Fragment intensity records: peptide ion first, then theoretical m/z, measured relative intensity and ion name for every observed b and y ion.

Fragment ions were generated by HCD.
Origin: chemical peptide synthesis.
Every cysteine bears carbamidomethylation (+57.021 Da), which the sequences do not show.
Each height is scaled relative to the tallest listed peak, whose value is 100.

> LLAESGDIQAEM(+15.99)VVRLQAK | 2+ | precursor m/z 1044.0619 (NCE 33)
218.1499 | 13.3 y2+
227.1754 | 100.0 b2+
298.2125 | 61.2 b3+
346.2085 | 12.7 y3+
427.2551 | 26.7 b4+
459.2926 | 16.1 y4+
615.3937 | 61.1 y5+
686.3356 | 73.0 b7+
714.4621 | 31.4 y6+
787.4219 | 9.5 y14++
799.4196 | 29.1 b8+
813.5305 | 31.5 y7+
830.9380 | 13.5 y15++
930.9778 | 30.0 y17++
960.5659 | 12.2 y8+
987.5198 | 14.1 y18++
1089.6085 | 24.9 y9+
1160.6456 | 65.0 y10+
1288.7042 | 64.7 y11+
1401.7882 | 10.2 y12+

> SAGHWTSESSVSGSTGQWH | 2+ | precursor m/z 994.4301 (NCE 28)
156.0768 | 100.0 y1+
342.1561 | 55.8 y2+
353.1568 | 97.3 b4+
470.2146 | 10.0 y3+
527.2361 | 20.2 y4+
539.2361 | 72.6 b5+
628.2838 | 20.5 y5+
640.2838 | 43.1 b6+
715.3158 | 12.5 y6+
727.3158 | 15.7 b7+
772.3373 | 33.0 y7+
856.3584 | 21.7 b8+
859.3693 | 58.0 y8+
886.8848 | 20.7 y16++
915.3955 | 37.4 y17++
943.3904 | 15.0 b9+
1030.4225 | 9.6 b10+
1045.4697 | 19.0 y10+
1132.5018 | 34.9 y11+
1261.5443 | 17.2 y12+
1273.5443 | 9.8 b13+
1348.5764 | 41.3 y13+
1360.5764 | 7.3 b14+
1449.6240 | 55.5 y14+
1635.7034 | 26.3 y15+

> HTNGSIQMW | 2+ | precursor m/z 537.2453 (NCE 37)
205.0972 | 100.0 y1+
239.1139 | 23.7 b2+
336.1376 | 18.8 y2+
353.1568 | 2.7 b3+
410.1783 | 7.3 b4+
497.2103 | 39.9 b5+
610.2944 | 23.0 b6+
721.3338 | 8.0 y6+
738.3529 | 30.5 b7+

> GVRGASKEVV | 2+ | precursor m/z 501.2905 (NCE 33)
118.0863 | 7.3 y1+
157.0972 | 2.2 b2+
217.1547 | 24.6 y2+
313.1983 | 5.4 b3+
328.6956 | 10.4 b7++
346.1973 | 0.7 y3+
370.2197 | 3.3 b4+
393.2169 | 100.0 b8++
423.2456 | 0.8 y8++
441.2568 | 10.3 b5+
442.7511 | 79.4 b9++
474.2922 | 0.7 y4+
528.2889 | 27.7 b6+
656.3839 | 54.2 b7+
689.3828 | 1.1 y7+
785.4265 | 60.7 b8+
884.4948 | 3.5 b9+

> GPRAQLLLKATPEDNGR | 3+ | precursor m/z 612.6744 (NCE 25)
155.0815 | 1.8 b2+
175.1190 | 8.5 y1+
311.1826 | 2.2 b3+
312.1848 | 4.3 b6++
344.1565 | 13.7 y6++
346.1833 | 28.8 y3+
368.7269 | 8.5 b7++
394.6803 | 5.0 y7++
425.2689 | 4.4 b8++
430.1989 | 18.0 y8++
461.2103 | 3.9 y4+
489.3164 | 4.4 b9++
494.2463 | 20.3 y9++
510.2783 | 4.8 b5+
524.8349 | 41.9 b10++
550.7884 | 6.2 y10++
575.3588 | 43.8 b11++
607.3304 | 100.0 y11++
623.3624 | 16.1 b6+
687.3057 | 99.6 y6+
736.4464 | 42.9 b7+
745.9199 | 6.2 b14++
788.3533 | 37.6 y7+
849.5305 | 54.2 b8+
859.3904 | 69.4 y8+
987.4854 | 13.3 y9+
1100.5695 | 3.3 y10+

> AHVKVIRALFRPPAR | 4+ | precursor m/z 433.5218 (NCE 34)
172.1080 | 0.1 y3++
175.1190 | 11.5 y1+
209.1033 | 46.2 b2+
220.6344 | 4.4 y4++
246.1561 | 0.9 y2+
298.6850 | 0.5 y5++
308.1717 | 4.8 b3+
343.2088 | 5.4 y3+
361.8893 | 0.3 y9+++
372.2192 | 0.9 y6++
399.5840 | 1.4 y10+++
402.7638 | 0.5 b7++
428.7612 | 1.6 y7++
431.2752 | 1.4 b11+++
432.6068 | 5.5 y11+++
436.2667 | 0.3 b4+
438.2823 | 0.3 b8++
440.2616 | 19.5 y4+
463.6261 | 0.4 b12+++
464.2798 | 7.7 y8++
475.3051 | 46.1 y12+++
494.8244 | 0.7 b9++
495.9770 | 0.7 b13+++
508.3279 | 100.0 y13+++
519.6561 | 0.2 b14+++
554.0142 | 6.4 y14+++
568.3586 | 0.3 b10++
598.8724 | 0.7 y10++
648.4066 | 1.6 y11++
648.4191 | 1.6 b6+
712.4540 | 1.0 y12++
761.9883 | 0.3 y13++

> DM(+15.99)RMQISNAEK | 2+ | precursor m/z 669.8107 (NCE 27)
147.1128 | 16.4 y1+
276.1554 | 9.2 y2+
347.1925 | 5.6 y3+
461.2354 | 4.2 y4+
496.7180 | 2.1 b8++
532.2366 | 9.0 b9++
538.7795 | 2.0 y9++
548.2675 | 9.8 y5+
550.2112 | 1.8 b4+
596.7579 | 2.3 b10++
612.2972 | 100.0 y10++
678.2698 | 5.2 b5+
791.3539 | 10.0 b6+
878.3859 | 3.8 b7+
920.4506 | 2.3 y8+
992.4288 | 4.0 b8+
1063.4659 | 10.0 b9+
1192.5085 | 16.4 b10+

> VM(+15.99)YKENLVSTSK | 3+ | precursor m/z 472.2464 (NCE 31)
147.1128 | 40.9 y1+
234.1448 | 30.9 y2+
247.1111 | 19.9 b2+
261.1501 | 7.3 y5++
335.1925 | 13.3 y3+
410.1744 | 14.9 b3+
422.2245 | 100.0 y4+
447.7231 | 7.4 b7++
497.2573 | 5.5 b8++
503.2824 | 26.3 y9++
521.2930 | 64.8 y5+
538.2694 | 8.8 b4+
584.8140 | 53.8 y10++
634.3770 | 8.5 y6+
658.3317 | 70.3 y11++
667.3120 | 7.2 b5+
781.3549 | 16.8 b6+
877.4625 | 24.5 y8+
894.4390 | 19.6 b7+
1005.5575 | 7.1 y9+

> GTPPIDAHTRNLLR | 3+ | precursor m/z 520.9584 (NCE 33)
159.0764 | 5.0 b2+
175.1190 | 7.3 y1+
288.2030 | 0.3 y2+
386.7430 | 0.4 y6++
455.2725 | 1.3 y7++
466.2660 | 0.4 b5+
490.7910 | 21.1 y8++
548.3045 | 14.3 y9++
604.8466 | 14.2 y10++
653.3729 | 100.0 y11++
693.8781 | 2.9 b13++
701.8993 | 41.3 y12++
980.5748 | 0.4 y8+

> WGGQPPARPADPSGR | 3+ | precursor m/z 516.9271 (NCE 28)
175.1190 | 1.2 y1+
208.6162 | 0.3 y4++
232.1404 | 0.5 y2+
244.1080 | 5.4 b2+
301.1295 | 6.6 b3+
350.1747 | 0.6 y7++
416.2252 | 54.7 y4+
428.2252 | 0.5 y8++
429.1881 | 9.4 b4+
463.7438 | 0.4 y9++
474.2459 | 0.6 b9++
512.2701 | 9.5 y10++
526.2408 | 0.5 b5+
560.7965 | 100.0 y11++
567.2780 | 1.4 b11++
615.8044 | 0.5 b12++
624.8258 | 5.3 y12++
653.3365 | 20.1 y13++
681.8473 | 71.1 y14++
694.3307 | 0.6 b7+
699.3420 | 2.5 y7+
947.4846 | 10.1 b9+

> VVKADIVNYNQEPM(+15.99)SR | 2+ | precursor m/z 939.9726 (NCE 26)
175.1190 | 7.7 y1+
327.2391 | 9.0 b3+
398.2762 | 26.8 b4+
506.2391 | 88.2 y4+
513.3031 | 39.2 b5+
626.3872 | 58.2 b6+
635.2817 | 27.1 y5+
725.4556 | 47.3 b7+
763.3403 | 16.4 y6+
809.4007 | 17.1 b14++
839.4985 | 19.0 b8+
840.9041 | 100.0 y14++
877.3832 | 43.1 y7+
890.4384 | 9.3 y15++
1002.5618 | 18.7 b9+
1040.4465 | 31.6 y8+
1154.4895 | 72.0 y9+
1244.6633 | 6.7 b11+
1253.5579 | 60.6 y10+
1366.6420 | 20.6 y11+
1373.7059 | 29.0 b12+
1481.6689 | 18.0 y12+
1552.7061 | 16.1 y13+

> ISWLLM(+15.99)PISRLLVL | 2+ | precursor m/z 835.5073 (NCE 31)
132.1019 | 7.5 y1+
201.1234 | 5.8 b2+
231.1703 | 8.8 y2+
387.2027 | 37.6 b3+
500.2867 | 30.5 b4+
607.3417 | 27.4 b10++
663.8838 | 6.1 b11++
700.4716 | 8.0 y6+
760.4062 | 8.2 b6+
910.6084 | 100.0 y8+
1057.6438 | 28.6 y9+
1170.7279 | 26.6 y10+
1213.6761 | 5.7 b10+
1283.8119 | 7.1 y11+
1326.7603 | 7.2 b11+
1439.8444 | 8.9 b12+

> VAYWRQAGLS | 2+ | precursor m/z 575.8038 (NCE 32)
106.0499 | 14.6 y1+
171.1128 | 48.6 b2+
219.1339 | 14.0 y2+
276.1554 | 1.4 y3+
334.1761 | 7.5 b3+
347.1925 | 1.5 y4+
402.7112 | 1.6 b6++
409.2194 | 0.5 y7++
438.2298 | 4.3 b7++
466.7405 | 5.8 b8++
475.2511 | 1.9 y5+
490.7511 | 5.0 y8++
520.2554 | 1.9 b4+
523.2825 | 1.7 b9++
631.3522 | 38.4 y6+
676.3566 | 9.3 b5+
804.4152 | 7.3 b6+
817.4315 | 74.0 y7+
875.4523 | 30.0 b7+
932.4737 | 76.3 b8+
980.4948 | 100.0 y8+
1045.5577 | 9.5 b9+
1051.5320 | 45.9 y9+